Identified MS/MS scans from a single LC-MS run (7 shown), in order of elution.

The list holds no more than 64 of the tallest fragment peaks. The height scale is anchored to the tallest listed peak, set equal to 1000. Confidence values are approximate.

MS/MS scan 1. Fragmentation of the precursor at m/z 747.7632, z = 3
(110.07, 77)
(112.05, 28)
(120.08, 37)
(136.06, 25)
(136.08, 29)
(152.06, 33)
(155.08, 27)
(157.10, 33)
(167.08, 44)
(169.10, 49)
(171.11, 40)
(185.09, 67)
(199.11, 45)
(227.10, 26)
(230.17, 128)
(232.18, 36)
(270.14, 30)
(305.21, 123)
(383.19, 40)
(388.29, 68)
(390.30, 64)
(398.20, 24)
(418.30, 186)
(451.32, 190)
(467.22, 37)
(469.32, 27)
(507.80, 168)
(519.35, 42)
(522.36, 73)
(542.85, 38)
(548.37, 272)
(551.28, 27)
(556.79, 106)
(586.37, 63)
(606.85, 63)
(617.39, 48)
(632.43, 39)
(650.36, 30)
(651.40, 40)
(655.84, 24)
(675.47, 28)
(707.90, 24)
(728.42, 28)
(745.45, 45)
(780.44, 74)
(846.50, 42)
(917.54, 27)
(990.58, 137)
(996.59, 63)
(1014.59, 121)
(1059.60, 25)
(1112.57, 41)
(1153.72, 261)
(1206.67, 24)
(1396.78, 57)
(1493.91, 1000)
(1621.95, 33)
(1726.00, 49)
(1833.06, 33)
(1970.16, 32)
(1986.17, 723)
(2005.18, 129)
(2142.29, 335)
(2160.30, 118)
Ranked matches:
* (+304.21)-ISK(+304.21)FS(+79.97)PIEEAK(+304.21) [99%]
Modifications: a TMTpro tag on the N-terminus, a TMTpro tag on K3, phosphorylation on S5 and a TMTpro tag on K11
What each peak is: {"1153.72": "b5-H3PO4+", "451.32": "y1+", "418.30": "b1+", "990.58": "y6+", "305.21": "tag ion", "780.44": "y4+", "522.36": "y2+", "390.30": "a1+", "1726.00": "y10-H3PO4+", "651.40": "y3+", "542.85": "b4++", "120.08": "immonium F", "1621.95": "b9-H3PO4+", "469.32": "b3++", "1059.60": "y7-H3PO4+", "1206.67": "y8-H3PO4+"}

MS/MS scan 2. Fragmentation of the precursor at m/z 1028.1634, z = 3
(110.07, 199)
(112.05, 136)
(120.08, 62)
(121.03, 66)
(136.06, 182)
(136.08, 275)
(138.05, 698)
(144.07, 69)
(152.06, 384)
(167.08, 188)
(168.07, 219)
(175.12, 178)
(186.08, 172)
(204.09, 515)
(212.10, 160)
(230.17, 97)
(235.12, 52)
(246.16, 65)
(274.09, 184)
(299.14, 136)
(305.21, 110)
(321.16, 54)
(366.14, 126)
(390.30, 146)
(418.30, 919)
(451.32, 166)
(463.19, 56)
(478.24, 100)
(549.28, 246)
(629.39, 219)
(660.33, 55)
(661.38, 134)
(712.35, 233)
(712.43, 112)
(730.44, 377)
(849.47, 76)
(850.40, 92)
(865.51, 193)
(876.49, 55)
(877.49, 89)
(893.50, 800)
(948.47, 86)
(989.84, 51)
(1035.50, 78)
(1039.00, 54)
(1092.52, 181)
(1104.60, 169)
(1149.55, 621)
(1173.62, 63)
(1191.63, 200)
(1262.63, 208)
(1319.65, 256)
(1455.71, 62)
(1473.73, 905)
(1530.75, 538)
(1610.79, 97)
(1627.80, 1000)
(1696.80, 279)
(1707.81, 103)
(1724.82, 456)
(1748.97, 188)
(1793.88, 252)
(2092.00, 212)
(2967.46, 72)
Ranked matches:
* (+304.21)-LPNTYPNSPS(+79.97)PGPGGLGGSVHYATMAR [98%]
Modifications: a TMTpro tag on the N-terminus and phosphorylation on S10
What each peak is: {"1627.80": "y17+", "418.30": "b1+", "1473.73": "y15+", "893.50": "b5+", "1149.55": "y11+", "1530.75": "y16+", "730.44": "b4+", "136.08": "immonium Y", "1319.65": "y13+", "1793.88": "y19-H3PO4+", "549.28": "y5+", "712.35": "y6+", "629.39": "b3+", "2092.00": "y22-H3PO4+", "1262.63": "y12+", "1191.63": "b8+", "110.07": "immonium H", "865.51": "a5+", "1092.52": "y10+", "175.12": "y1+", "1104.60": "b7+", "212.10": "int PN", "390.30": "a1+", "299.14": "int PNS", "712.43": "b4-H2O+", "305.21": "tag ion", "478.24": "y4+", "1610.79": "y17-NH3+", "948.47": "y8+", "1035.50": "y9+", "246.16": "y2+", "1173.62": "b8-H2O+", "660.33": "y13++"}

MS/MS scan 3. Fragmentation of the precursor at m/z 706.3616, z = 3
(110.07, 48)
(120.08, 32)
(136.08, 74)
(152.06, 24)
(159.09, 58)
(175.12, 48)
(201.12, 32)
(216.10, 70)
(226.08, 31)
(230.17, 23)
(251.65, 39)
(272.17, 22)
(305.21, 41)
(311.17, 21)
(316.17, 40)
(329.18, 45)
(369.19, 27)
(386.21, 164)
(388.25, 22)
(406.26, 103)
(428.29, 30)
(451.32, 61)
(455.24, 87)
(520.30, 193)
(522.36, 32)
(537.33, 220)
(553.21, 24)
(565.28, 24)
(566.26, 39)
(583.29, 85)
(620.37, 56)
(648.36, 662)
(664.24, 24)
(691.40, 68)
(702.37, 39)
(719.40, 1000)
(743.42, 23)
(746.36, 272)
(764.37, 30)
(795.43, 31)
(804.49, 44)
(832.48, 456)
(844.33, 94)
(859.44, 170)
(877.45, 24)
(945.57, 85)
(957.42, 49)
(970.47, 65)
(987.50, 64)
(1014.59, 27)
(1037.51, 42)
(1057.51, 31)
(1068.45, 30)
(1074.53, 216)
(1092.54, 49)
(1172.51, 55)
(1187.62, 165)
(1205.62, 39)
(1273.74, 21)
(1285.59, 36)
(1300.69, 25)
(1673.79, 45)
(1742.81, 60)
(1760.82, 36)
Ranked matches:
* (+304.21)-TNQAILSQLYQS(+79.97)PNR [99%]
Modifications: a TMTpro tag on the N-terminus and phosphorylation on S12
What each peak is: {"719.40": "b4+", "648.36": "b3+", "832.48": "b5+", "746.36": "y6-H3PO4+", "1074.53": "y9-H3PO4+", "520.30": "b2+", "859.44": "y7-H3PO4+", "1187.62": "y10-H3PO4+", "386.21": "y3+", "406.26": "b1+", "844.33": "y6+", "455.24": "y4-H3PO4+", "583.29": "y5-H3PO4+", "945.57": "b6+", "136.08": "immonium Y", "216.10": "int SQ", "691.40": "a4+", "987.50": "y8-H3PO4+", "620.37": "a3+", "1172.51": "y9+", "957.42": "y7+", "175.12": "y1+", "329.18": "int LSQ", "804.49": "a5+", "305.21": "tag ion", "702.37": "b4-NH3+", "1285.59": "y10+", "201.12": "int LS", "1068.45": "y8-NH3+", "1014.59": "b7-H2O+", "369.19": "y3-NH3+", "1300.69": "y11-H3PO4+", "553.21": "y4+", "664.24": "y5-NH3+", "1273.74": "b9+", "311.17": "int LSQ-H2O"}

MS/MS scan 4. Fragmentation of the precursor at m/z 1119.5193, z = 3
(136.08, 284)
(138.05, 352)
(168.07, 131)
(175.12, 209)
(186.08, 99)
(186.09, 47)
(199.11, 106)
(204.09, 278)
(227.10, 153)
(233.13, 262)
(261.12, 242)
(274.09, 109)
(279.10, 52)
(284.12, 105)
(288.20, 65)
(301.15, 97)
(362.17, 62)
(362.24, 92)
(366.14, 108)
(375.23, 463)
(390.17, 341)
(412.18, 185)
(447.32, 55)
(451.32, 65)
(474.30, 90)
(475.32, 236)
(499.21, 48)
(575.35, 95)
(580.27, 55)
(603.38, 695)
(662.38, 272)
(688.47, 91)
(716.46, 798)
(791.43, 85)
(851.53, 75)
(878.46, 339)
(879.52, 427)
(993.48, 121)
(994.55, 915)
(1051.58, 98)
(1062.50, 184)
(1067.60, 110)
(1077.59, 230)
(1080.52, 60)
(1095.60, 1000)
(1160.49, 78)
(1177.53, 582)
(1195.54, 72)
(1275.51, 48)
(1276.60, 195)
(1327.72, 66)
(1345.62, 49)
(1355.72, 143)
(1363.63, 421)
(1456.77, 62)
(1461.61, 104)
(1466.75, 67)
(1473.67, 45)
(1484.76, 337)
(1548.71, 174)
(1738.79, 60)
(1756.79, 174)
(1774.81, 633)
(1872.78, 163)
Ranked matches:
* (+304.21)-GIQLYDTPYEPEGQSVDS(+79.97)DSESTVSLR [99%]
Modifications: a TMTpro tag on the N-terminus and phosphorylation on S18
What each peak is: {"1095.60": "b7+", "994.55": "b6+", "716.46": "b4+", "603.38": "b3+", "1774.81": "y17-H3PO4+", "1177.53": "y11-H3PO4+", "375.23": "y3+", "879.52": "b5+", "1363.63": "y13-H3PO4+", "390.17": "int PYE", "878.46": "y8+", "1484.76": "b10+", "136.08": "immonium Y", "662.38": "y6+", "233.13": "int PY-CO", "261.12": "int PY", "475.32": "b2+", "1077.59": "b7-H2O+", "175.12": "y1+", "1276.60": "y12-H3PO4+", "412.18": "int PEGQ", "1062.50": "y10-H3PO4+", "1548.71": "y15-H3PO4+", "1872.78": "y17+", "227.10": "int EP", "1355.72": "b9+", "993.48": "y9+", "1067.60": "a7+", "199.11": "int TP", "284.12": "int PEG", "1461.61": "y13+", "575.35": "y5+", "362.24": "b1+", "688.47": "a4+", "474.30": "y4+", "791.43": "y7+", "1160.49": "y10+", "851.53": "a5+", "1466.75": "b10-H2O+", "1327.72": "a9+", "288.20": "y2+", "1456.77": "a10+", "362.17": "int TPY", "447.32": "a2+", "279.10": "int YD", "1275.51": "y11+", "499.21": "int PEGQS", "186.09": "int GQ"}

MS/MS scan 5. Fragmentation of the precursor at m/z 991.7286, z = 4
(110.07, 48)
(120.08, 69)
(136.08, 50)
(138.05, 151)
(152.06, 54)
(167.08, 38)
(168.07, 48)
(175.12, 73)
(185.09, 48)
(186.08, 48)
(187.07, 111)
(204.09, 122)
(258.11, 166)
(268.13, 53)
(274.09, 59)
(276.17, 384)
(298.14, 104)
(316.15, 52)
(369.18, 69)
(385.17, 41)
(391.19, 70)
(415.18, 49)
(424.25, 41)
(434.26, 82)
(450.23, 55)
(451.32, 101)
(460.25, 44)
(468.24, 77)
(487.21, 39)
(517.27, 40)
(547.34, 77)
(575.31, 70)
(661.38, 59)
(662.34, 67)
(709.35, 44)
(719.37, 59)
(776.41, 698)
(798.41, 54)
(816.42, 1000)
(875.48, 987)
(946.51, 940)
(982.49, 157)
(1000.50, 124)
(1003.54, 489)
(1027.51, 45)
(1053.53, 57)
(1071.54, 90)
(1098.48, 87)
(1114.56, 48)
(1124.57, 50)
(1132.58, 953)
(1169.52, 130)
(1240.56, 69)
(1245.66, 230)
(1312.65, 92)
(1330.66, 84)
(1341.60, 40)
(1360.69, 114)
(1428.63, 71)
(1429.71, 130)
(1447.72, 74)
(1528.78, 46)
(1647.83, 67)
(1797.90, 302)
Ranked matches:
* (+304.21)-EINDVAGEIDSVTSSGTAPSTTVSTAATT(+79.97)PGSAIDTR [95%]
Modifications: a TMTpro tag on the N-terminus and phosphorylation on T29
What each peak is: {"816.42": "y8+", "875.48": "b5+", "1132.58": "b8+", "946.51": "b6+", "776.41": "b4+", "1003.54": "b7+", "276.17": "y2+", "1245.66": "b9+", "258.11": "int AGE", "1169.52": "y11+", "1429.71": "b11-H2O+", "1000.50": "y10-H3PO4+", "1360.69": "b10+", "187.07": "int GE", "298.14": "int IDS-H2O", "1071.54": "y11-H3PO4+", "1098.48": "y10+", "1330.66": "y14-H3PO4+", "434.26": "b1+", "547.34": "b2+", "1447.72": "b11+", "175.12": "y1+", "1428.63": "y14+", "391.19": "y3+", "575.31": "y5+", "1240.56": "y12+", "662.34": "y6+", "1647.83": "b13+", "661.38": "b3+", "719.37": "y7+", "450.23": "y9-H3PO4++", "798.41": "y8-H2O+", "316.15": "int IDS", "415.18": "int GEID", "185.09": "int PS", "1528.78": "b12-H2O+", "1341.60": "y13+", "167.08": "int PS-H2O"}

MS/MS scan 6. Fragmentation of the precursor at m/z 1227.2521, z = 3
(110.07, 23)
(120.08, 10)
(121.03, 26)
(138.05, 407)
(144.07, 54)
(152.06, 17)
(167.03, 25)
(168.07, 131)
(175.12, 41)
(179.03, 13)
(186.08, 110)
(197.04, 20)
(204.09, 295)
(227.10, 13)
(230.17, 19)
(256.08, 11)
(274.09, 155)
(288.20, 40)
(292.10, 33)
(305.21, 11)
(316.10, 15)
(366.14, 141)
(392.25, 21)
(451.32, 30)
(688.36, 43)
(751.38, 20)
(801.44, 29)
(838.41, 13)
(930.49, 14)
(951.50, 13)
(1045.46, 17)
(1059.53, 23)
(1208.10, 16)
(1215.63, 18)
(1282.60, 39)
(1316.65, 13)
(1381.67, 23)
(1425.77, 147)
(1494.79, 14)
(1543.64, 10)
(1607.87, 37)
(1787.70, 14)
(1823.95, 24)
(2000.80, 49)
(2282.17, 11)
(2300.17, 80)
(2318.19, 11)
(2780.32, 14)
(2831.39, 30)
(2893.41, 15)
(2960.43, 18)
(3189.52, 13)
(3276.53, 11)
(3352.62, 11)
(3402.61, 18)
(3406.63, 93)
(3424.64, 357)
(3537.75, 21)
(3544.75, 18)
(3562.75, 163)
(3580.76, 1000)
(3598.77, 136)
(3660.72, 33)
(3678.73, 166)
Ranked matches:
* (+304.21)-STEESLSEDVFTESELS(+79.97)PIREELPSSELR [95%]
Modifications: a TMTpro tag on the N-terminus and phosphorylation on S17
What each peak is: {"1425.77": "y12+", "2300.17": "y20-H3PO4+", "688.36": "y6+", "175.12": "y1+", "288.20": "y2+", "1282.60": "b9+", "1607.87": "y14-H3PO4+", "2831.39": "y25-H3PO4+", "801.44": "y7+", "1823.95": "y16-H3PO4+", "1381.67": "b10+", "1059.53": "y9+", "392.25": "b1+", "751.38": "b4+", "2960.43": "y26-H3PO4+", "1215.63": "y10+", "1208.10": "y21-H3PO4++", "930.49": "y8+", "1494.79": "y13-H3PO4+", "951.50": "b6+", "838.41": "b5+", "305.21": "tag ion", "120.08": "immonium F"}

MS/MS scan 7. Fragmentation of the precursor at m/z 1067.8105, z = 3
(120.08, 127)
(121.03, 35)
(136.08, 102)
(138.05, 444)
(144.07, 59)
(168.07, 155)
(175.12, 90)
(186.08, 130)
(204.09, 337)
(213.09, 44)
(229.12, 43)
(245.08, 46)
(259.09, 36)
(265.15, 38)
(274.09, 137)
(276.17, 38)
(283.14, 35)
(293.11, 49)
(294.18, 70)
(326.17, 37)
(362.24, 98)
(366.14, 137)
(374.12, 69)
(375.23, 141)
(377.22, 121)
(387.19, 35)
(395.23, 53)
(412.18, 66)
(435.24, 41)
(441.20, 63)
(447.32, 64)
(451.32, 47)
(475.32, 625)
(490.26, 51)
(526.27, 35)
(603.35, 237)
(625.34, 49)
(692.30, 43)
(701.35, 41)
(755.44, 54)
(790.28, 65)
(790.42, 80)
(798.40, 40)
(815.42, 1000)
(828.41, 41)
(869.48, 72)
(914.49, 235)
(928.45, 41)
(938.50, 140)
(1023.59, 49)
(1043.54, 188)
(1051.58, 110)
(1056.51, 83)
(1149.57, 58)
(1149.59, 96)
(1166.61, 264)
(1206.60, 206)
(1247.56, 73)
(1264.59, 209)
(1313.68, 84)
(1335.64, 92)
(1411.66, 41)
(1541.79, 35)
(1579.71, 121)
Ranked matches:
* (+304.21)-GLPS(+79.97)NNS(+79.97)LDFLDEEYEVPDLDVTR [99%]
Modifications: a TMTpro tag on the N-terminus, phosphorylation on S4 and phosphorylation on S7
What each peak is: {"815.42": "y7+", "475.32": "b2+", "603.35": "y5+", "914.49": "y8+", "1264.59": "b9-H3PO4+", "1206.60": "y10+", "1043.54": "y9+", "375.23": "y3+", "120.08": "immonium F", "1579.71": "y13+", "136.08": "immonium Y", "362.24": "b1+", "1335.64": "y11+", "175.12": "y1+", "869.48": "b6-H3PO4+", "374.12": "int DEE", "447.32": "a2+", "441.20": "int EVPD", "1149.57": "b8-H3PO4+", "755.44": "b5-H3PO4+", "490.26": "y4+", "293.11": "int EY", "245.08": "int DE", "213.09": "int PD", "229.12": "int LD", "1411.66": "b10-H3PO4+", "701.35": "y6-NH3+", "798.40": "y7-NH3+", "276.17": "y2+", "326.17": "int EVP", "259.09": "int EE"}

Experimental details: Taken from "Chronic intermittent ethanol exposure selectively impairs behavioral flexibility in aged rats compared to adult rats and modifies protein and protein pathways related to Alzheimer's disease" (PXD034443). The specimen is from Rattus norvegicus. Recorded for this sample: material: hippocampus; time: young adult (8 weeks old at start); extract: phosphopeptide enrichment; tmt mix: ethanol gavage and water gavage rats; fraction: 10. The protease here was trypsin. Note that the instrument was Q Exactive HF.